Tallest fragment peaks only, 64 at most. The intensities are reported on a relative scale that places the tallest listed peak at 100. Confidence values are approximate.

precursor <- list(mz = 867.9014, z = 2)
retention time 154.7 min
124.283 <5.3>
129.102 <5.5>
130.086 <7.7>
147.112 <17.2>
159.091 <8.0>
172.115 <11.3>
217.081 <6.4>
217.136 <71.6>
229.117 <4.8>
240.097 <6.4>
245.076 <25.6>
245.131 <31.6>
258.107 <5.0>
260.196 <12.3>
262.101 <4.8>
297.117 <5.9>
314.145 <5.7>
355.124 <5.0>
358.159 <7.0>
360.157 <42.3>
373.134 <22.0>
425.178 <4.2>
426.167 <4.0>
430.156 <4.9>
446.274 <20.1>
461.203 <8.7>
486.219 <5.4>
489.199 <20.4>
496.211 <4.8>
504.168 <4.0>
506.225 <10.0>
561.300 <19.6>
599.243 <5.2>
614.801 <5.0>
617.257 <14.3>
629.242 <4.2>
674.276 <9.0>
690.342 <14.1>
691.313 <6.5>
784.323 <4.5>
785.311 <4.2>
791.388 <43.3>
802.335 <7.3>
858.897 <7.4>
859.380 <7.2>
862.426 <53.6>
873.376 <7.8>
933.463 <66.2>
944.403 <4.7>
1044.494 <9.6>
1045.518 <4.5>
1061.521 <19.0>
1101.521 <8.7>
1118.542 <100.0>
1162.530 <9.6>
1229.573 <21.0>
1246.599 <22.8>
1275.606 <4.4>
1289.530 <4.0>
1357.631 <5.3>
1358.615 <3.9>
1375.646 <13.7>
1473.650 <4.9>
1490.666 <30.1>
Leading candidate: MLDEQGQAATEDWIK (confidence 99%)
Molecular formula: C74H115N19O27S; Monoisotopic mass: 1733.7931 Da; Precursor neutral mass: 1733.788 Da; Termini: one end was not made by the enzyme; Residues whose order the peaks leave open: M1-L2
Assigned peaks: y10 = 1118.54, a2 = 217.14, y8 = 933.46, y7 = 862.43, y6 = 791.39, b3 = 360.16, b2 = 245.13, y13 = 1490.67, internal-DE = 245.08, y11 = 1246.60, internal-DEQ = 373.13, y11-17 = 1229.57, b4 = 489.20, y3 = 446.27, y4 = 561.30, y9 = 1061.52, y1 = 147.11, b5 = 617.26, y5 = 690.34, y12 = 1375.65, y2 = 260.20, y9-17 = 1044.49, b6 = 674.28, a4 = 461.20, y10-17 = 1101.52, imm W = 159.09, b8 = 873.38, y1-17 = 130.09, precursor-18(2+) = 858.90, b7 = 802.34, precursor-17(2+) = 859.38, internal-LDE = 358.16, internal-DE-28 = 217.08, internal-EQ-18 = 240.10, internal-QGQ = 314.15, y1-18 = 129.10, internal-LDEQ = 486.22, y12-18 = 1357.63, b5-18 = 599.24, y11-18(2+) = 614.80, internal-EQ = 258.11, internal-DEQ-18 = 355.12, y13-17 = 1473.65, internal-DEQG = 430.16, internal-LD = 229.12, b9 = 944.40, b7-18 = 784.32, b7-17 = 785.31, b12 = 1289.53, y12-17 = 1358.62

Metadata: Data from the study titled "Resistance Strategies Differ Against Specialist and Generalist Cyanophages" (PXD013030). Sample conditions: organism: Synechococcus; treatment: cyanophage infection. Digestion protease: trypsin. These are HCD spectra acquired on Q Exactive.